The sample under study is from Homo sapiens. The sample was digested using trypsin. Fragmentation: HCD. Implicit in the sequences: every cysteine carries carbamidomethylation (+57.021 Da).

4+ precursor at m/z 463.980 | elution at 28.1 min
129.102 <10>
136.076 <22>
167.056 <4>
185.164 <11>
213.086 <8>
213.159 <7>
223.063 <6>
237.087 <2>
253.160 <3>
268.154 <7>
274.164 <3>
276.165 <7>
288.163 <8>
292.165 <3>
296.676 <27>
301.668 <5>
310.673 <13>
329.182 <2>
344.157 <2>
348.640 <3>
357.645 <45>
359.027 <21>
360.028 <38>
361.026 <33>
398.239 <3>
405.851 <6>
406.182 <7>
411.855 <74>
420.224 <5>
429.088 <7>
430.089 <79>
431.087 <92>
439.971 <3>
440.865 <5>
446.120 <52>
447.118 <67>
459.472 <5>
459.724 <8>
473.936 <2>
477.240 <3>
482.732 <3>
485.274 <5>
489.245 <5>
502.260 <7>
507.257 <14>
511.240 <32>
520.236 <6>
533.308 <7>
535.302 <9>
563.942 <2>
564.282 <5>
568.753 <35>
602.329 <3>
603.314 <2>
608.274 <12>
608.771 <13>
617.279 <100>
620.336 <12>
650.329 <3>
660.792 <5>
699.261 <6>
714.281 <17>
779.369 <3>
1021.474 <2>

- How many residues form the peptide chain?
  16 amino acid residues.

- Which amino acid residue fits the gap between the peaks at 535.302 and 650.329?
  Gap 115.027: aspartate (D), residue mass 115.027.

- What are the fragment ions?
  129.102 y1-H2O
136.076 imm(Y)
268.154 y4²⁺
292.165 b2
301.668 b5-H2O²⁺
310.673 b5²⁺
329.182 int(QLS)
411.855 y11³⁺
420.224 b3
440.865 y12³⁺
459.472 precursor-H2O⁴⁺
459.724 precursor-NH3⁴⁺
482.732 y8²⁺
511.240 y9²⁺
533.308 b4
535.302 y4
563.942 y15³⁺
568.753 y10²⁺
602.329 b5-H2O
603.314 b5-NH3
608.274 y11-H2O²⁺
608.771 y11-NH3²⁺
617.279 y11²⁺
620.336 b5
650.329 y5
660.792 y12²⁺
779.369 y6
1021.474 y9

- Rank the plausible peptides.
  YKQLSPN[+0.9840]GGQEDTRMK
Estimated probability: 85%
Lower-ranked matches: other [15%]